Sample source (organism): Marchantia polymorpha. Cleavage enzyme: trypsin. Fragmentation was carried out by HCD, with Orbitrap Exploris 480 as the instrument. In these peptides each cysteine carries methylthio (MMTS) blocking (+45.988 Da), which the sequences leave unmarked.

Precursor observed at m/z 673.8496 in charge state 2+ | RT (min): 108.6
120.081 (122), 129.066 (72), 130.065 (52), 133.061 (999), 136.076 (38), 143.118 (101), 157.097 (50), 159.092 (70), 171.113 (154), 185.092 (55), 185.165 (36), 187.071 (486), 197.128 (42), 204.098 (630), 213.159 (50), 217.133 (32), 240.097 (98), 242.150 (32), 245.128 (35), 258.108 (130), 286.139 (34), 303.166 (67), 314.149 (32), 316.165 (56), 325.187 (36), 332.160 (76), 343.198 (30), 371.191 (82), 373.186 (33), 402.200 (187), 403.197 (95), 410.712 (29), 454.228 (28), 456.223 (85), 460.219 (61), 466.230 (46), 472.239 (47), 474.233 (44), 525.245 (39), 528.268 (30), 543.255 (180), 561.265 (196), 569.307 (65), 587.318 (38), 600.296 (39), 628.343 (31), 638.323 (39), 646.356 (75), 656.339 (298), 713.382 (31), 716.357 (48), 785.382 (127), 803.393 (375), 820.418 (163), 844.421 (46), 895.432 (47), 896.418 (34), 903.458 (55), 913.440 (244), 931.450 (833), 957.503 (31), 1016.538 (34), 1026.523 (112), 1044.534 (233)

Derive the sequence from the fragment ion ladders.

With m/z 673.8496 and charge 2+, the precursor has a neutral mass of 1345.685 Da.

Reading from the C-terminal end, the y series starts at water plus a proton (19.018):
y1 133.061: +114.043 = N
y2 204.098: +71.037 = A
y3 303.166: +99.068 = V
Step from the final y ion to the whole peptide (MH+): 1043.53 = a gap of unknown composition

b fragments, read from the N-terminus, starting with one proton (1.007):
b2 185.092: +184.085 = perhaps P + S (order unknown)
b3 332.160: +147.068 = F
b4 403.197: +71.037 = A
b5 460.219: +57.022 = G
b6 561.265: +101.046 = T
b8 803.393: +242.128 = perhaps E + L/I, or K + N (order unknown)
b9 931.450: +128.057 = Q
b10 1044.534: +113.084 = L/I
Last b ion to whole peptide (MH+, less water): 284.15 = perhaps Q + R (order unknown)

Putting the steps together: [184.085 Da]FAGT[242.128 Da]QLVAN. This is not a full sequence. I and L are not distinguished.

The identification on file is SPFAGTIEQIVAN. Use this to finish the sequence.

SP weighs 184.085, for the gap of 184.085.
IE weighs 242.127, for the gap of 242.128.
Whole peptide: calculated 1345.688 Da, measured 1345.685.

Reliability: 99%
Fragment matches: {"y1+": 133.06, "y2+": 204.10, "y3+": 303.17, "b2+": 185.09, "b3+": 332.16, "b4+": 403.20, "b5+": 460.22, "b6+": 561.27, "b8+": 803.39, "b9+": 931.45, "b10+": 1044.53, "y2-NH3+": 187.07, "y3-NH3+": 286.14, "b3-H2O+": 314.15, "b6-H2O+": 543.26, "b7-H2O+": 656.34, "b8-H2O+": 785.38, "b9-H2O+": 913.44, "b10-H2O+": 1026.52, "a2+": 157.10, "a9+": 903.46, "a10+": 1016.54, "internal AG": 129.07, "internal VA-CO": 143.12, "internal VA": 171.11, "internal IV-CO": 185.17, "internal IV": 213.16, "internal PF-CO": 217.13, "internal EQ-H2O": 240.10, "internal QI": 242.15, "internal PF": 245.13, "internal EQ": 258.11, "internal PFA": 316.17, "internal AGTI": 343.20, "internal IEQ": 371.19, "internal PFAG": 373.19, "internal TIEQ": 472.24, "internal PFAGT": 474.23, "internal PFAGTI": 587.32, "F immonium": 120.08}